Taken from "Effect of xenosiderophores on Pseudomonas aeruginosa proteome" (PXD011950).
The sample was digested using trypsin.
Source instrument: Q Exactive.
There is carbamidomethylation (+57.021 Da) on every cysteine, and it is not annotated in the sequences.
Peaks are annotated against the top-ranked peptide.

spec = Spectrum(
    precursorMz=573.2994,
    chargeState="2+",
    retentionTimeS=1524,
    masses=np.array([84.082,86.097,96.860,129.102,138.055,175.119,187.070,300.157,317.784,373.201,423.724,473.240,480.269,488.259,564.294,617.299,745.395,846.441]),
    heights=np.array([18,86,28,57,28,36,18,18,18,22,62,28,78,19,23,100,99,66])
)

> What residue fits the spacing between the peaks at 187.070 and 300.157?
Difference 113.087, in line with leucine or isoleucine (L/I) (residue mass 113.084).

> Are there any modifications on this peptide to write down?
No modification to report.

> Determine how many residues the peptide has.
10 amino acid residues.

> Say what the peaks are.
y1: 175.119
y4: 488.259
y5: 617.299
y6: 745.395
y6++: 373.201
y7: 846.441
y7++: 423.724
y8++: 480.269
b2: 187.070
b3: 300.157
prec-H2O++: 564.294
imm. K-NH3: 84.082
imm. L/I: 86.097

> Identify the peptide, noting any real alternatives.
ADLTKEQANR
Confidence in the match: 0.99

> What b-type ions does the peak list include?
b2 and b3.